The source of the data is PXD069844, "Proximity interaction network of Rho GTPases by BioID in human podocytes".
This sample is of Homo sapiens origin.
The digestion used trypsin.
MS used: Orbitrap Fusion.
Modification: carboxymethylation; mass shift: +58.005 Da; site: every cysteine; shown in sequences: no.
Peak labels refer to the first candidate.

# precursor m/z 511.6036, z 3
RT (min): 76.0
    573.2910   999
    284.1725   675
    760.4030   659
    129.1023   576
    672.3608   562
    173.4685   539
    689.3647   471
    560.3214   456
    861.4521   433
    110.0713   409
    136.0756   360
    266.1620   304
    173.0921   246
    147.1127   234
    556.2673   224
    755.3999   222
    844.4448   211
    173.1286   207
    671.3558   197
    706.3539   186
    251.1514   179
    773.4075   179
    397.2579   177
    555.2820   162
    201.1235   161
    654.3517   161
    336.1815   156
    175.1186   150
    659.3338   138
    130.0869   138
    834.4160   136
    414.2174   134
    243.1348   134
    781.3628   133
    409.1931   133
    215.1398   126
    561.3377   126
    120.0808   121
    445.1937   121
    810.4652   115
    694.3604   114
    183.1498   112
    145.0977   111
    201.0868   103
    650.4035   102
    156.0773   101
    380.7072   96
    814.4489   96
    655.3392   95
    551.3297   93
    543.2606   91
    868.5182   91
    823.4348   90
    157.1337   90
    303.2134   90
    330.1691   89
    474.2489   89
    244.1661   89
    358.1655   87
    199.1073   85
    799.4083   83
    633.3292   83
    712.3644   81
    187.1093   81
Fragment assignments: y1 147.1127, y2 284.1725, y3 397.2579, y4 560.3214, y5 689.3647, y6 760.4030, y6(2+) 380.7072, y7 861.4521, b5 573.2910, b6 672.3608, b7 773.4075, b8 844.4448, y1-18 129.1023, y1-17 130.0869, y2-18 266.1620, y5-18 671.3558, y5-18(2+) 336.1815, b2-17 199.1073, b5-18 555.2820, b5-17 556.2673, b6-18 654.3517, b6-17 655.3392, b7-18 755.3999, b8-17(2+) 414.2174, int TA-28 145.0977, int TA 173.0921, int SL-28 173.1286, int AE 201.0868, int SL 201.1235, int LE-28 215.1398, int LE 243.1348, int IH 251.1514, int SLE 330.1691, int LED 358.1655, int SLED 445.1937, int EYIH 543.2606, imm H 110.0713, imm Y 136.0756
Candidate: KSLEDVTAEYIHK
Probability correct: 99%
Calculated monoisotopic mass: 1531.7882 Da
Share of listed intensity explained: 75%
Bonds covered: 8 of 12
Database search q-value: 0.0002
Taxon: Homo sapiens
Observed mass: 1531.789 Da